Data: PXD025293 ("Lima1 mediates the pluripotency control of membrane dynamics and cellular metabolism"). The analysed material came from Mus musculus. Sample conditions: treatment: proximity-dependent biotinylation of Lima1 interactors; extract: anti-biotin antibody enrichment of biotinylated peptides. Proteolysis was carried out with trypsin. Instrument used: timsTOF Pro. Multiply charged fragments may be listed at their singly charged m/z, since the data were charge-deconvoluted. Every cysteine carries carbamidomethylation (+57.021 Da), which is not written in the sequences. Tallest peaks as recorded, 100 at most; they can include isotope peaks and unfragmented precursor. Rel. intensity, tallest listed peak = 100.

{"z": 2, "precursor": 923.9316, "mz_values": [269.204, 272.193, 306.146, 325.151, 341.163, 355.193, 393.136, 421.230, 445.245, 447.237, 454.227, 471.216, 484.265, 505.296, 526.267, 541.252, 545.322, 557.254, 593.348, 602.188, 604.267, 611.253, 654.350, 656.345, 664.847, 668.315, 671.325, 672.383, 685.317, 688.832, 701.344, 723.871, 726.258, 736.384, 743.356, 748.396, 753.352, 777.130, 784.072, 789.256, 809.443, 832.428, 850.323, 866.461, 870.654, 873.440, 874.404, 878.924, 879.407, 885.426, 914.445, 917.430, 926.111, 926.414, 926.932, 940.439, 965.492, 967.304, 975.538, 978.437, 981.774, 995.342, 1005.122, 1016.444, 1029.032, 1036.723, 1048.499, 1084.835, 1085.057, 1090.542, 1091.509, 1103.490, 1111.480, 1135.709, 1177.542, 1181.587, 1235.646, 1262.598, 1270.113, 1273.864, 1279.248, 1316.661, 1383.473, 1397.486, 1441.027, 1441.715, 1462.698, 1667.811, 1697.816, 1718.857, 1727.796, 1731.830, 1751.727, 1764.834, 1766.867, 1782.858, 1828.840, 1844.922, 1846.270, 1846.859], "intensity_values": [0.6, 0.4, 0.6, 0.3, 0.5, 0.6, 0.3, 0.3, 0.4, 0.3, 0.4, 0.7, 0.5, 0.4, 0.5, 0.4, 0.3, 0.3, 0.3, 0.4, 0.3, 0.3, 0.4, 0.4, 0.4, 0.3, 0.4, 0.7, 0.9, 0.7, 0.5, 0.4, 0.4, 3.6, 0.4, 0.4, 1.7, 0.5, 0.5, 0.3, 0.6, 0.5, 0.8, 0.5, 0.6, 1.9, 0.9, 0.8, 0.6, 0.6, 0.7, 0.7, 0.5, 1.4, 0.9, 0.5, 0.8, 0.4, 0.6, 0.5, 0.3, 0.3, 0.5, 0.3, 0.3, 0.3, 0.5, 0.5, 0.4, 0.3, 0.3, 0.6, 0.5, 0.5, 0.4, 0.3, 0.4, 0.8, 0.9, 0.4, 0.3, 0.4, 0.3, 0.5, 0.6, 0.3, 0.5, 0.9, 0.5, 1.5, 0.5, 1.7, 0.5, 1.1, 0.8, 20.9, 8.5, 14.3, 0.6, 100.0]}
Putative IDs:
* DGGLQNM[Oxidation]ELHGM[Oxidation]IMLR | very low
* DGGLQNM[Oxidation]ELHGMIM[Oxidation]LR | very low
The doubt is over which residue is modified.
Assigned peaks (first sequence): 736.38 = y6, 873.44 = y7, 1262.60 = y10, 688.83 = y11²⁺, 1731.83 = y15, 471.22 = b5, 1111.48 = b10, 672.38 = y6-CH4SO, 809.44 = y7-CH4SO, 325.15 = b4-H2O, 1846.86 = prec